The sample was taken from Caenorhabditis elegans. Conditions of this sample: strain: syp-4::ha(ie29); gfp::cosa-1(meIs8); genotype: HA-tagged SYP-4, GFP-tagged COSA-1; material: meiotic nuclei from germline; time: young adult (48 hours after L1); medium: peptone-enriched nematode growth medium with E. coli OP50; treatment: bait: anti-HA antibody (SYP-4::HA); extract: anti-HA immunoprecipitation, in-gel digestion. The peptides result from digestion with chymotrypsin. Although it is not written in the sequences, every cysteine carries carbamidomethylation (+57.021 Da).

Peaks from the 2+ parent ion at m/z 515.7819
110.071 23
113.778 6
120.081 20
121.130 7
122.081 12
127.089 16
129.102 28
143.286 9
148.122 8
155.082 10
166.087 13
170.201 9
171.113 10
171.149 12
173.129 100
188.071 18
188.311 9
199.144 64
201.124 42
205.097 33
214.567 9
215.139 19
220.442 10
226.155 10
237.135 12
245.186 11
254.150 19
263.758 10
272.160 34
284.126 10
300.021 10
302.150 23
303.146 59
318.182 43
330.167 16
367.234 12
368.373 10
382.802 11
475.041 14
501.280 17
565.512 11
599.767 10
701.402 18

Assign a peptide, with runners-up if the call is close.
1) SLETVVVHF - 0.99

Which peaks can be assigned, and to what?
166.087 is y(1) | 303.146 is y(2) | 501.280 is y(4) | 701.402 is y(6) | 201.124 is b(2) | 330.167 is b(3) | 173.129 is a(2) | 110.071 is imm H | 120.081 is imm F

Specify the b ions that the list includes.
b2 and b3.